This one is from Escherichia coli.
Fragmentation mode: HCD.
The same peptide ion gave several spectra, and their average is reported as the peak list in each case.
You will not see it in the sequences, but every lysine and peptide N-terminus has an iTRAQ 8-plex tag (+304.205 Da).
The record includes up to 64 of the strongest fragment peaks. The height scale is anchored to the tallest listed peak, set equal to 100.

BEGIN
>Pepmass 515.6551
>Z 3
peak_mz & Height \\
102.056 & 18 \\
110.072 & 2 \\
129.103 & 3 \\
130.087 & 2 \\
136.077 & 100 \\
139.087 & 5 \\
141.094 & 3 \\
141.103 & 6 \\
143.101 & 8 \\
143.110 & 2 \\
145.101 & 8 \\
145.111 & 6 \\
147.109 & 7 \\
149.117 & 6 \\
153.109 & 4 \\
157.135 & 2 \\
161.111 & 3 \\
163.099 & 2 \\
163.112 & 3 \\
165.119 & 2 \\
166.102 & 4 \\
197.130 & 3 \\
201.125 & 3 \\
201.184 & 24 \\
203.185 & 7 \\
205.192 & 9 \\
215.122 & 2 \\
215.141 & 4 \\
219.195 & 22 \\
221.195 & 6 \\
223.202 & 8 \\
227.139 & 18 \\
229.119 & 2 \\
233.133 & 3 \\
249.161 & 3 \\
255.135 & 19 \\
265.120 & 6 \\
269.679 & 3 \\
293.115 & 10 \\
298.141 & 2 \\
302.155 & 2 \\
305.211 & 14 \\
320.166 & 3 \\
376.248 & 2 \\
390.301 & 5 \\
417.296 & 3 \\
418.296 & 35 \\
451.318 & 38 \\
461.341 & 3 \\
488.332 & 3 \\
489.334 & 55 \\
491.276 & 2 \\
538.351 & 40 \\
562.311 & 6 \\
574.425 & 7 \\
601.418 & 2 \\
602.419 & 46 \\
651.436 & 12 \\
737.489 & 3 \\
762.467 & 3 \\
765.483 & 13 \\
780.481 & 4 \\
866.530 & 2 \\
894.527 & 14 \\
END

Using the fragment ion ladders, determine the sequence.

Precursor m/z 515.6551 at 3+ works out to 1543.943 Da neutral mass.

y ions in order from the C-terminus, measured from water plus a proton (19.018):
y1 451.318: +432.300 = K(+304.21)
y2 538.351: +87.033 = S
y3 651.436: +113.085 = L/I
y4 780.481: +129.045 = E
Step from the last y ion to MH+: 764.47 = a stretch of undetermined residues

b-ion ladder, read starting at the N-terminus, from a single proton (1.007):
b1 418.296: +417.289 = L/I with the terminal +304.21
b2 489.334: +71.038 = A
b3 602.419: +113.085 = L/I
b4 765.483: +163.064 = Y
b5 894.527: +129.044 = E
Delta mass, final b ion to full peptide (MH+ minus water): 632.41 = a stretch of undetermined residues

So the match is IALYELSK, and its mass works out to 1543.944 Da. Caveat: nothing in these steps tells L from I.

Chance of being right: 99%
Assigned peaks: [(451.32, "y1 +K"), (538.35, "y2 +S"), (269.68, "y2^2+"), (651.44, "y3 +L"), (780.48, "y4 +E"), (418.30, "b1 +I"), (489.33, "b2 +A"), (602.42, "b3 +L"), (765.48, "b4 +Y"), (894.53, "b5 +E"), (762.47, "y4-H2O"), (390.30, "a1"), (461.34, "a2"), (574.43, "a3"), (737.49, "a4"), (866.53, "a5"), (201.13, "internal LS"), (265.12, "internal YE-CO"), (293.12, "internal YE"), (102.06, "immonium E"), (136.08, "immonium Y"), (305.21, "intact tag")]